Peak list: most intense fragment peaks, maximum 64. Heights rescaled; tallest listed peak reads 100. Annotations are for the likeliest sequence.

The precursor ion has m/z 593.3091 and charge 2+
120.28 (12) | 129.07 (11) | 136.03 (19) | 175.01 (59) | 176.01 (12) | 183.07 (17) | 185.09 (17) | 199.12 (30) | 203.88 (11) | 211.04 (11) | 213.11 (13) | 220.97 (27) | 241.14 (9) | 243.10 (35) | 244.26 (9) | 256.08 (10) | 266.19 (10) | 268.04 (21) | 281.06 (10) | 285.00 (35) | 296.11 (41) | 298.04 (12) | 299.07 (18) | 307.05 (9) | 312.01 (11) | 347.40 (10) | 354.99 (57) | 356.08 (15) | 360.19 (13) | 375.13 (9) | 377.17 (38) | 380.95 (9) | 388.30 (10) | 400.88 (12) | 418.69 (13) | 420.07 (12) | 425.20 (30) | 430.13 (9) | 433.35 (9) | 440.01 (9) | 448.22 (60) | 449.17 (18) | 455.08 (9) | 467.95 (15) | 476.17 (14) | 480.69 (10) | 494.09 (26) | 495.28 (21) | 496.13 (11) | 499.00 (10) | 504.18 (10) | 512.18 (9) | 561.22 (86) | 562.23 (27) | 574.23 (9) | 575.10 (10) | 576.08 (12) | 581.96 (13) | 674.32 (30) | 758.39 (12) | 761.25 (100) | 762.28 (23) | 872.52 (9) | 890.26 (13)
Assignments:
ion	m/z
y1+	175.01
y3+	377.17
y4+	448.22
y5+	561.22
y5++	281.06
y6+	674.32
y7+	761.25
b2+	183.07
b3+	296.11
b4+	425.20
b5+	512.18
y4-H2O+	430.13
a3+	268.04
y4+ M+1	449.17
y5+ M+1	562.23
y7+ M+1	762.28
Candidates, best first:
- [-17.0265]-QALESILASDR (99%)
Modified residues: ammonia loss on the N-terminus | Elemental formula: C50H84N14O19 | Calculated mass: 1184.6037 Da | Intensity explained: 45% | Source protein: Rab3 GTPase-activating protein non-catalytic subunit (Rab3gap2, Q5U1Z0) | Position in protein: 591-601 | Protein's organism: Rattus norvegicus | Neutral mass: 1184.604 Da | Stretches of unproven order: Q1-A2, S9-D10

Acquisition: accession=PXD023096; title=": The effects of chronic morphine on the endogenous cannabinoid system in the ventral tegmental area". Sample: Rattus norvegicus. Experimental condition: strain: Sprague Dawley; material: ventral tegmental area tissue; extract: RIPA lysate, SDS-PAGE in-gel trypsin digest. Analysis was carried out on Orbitrap Fusion Lumos. Fragment tolerance: 0.5 m/z.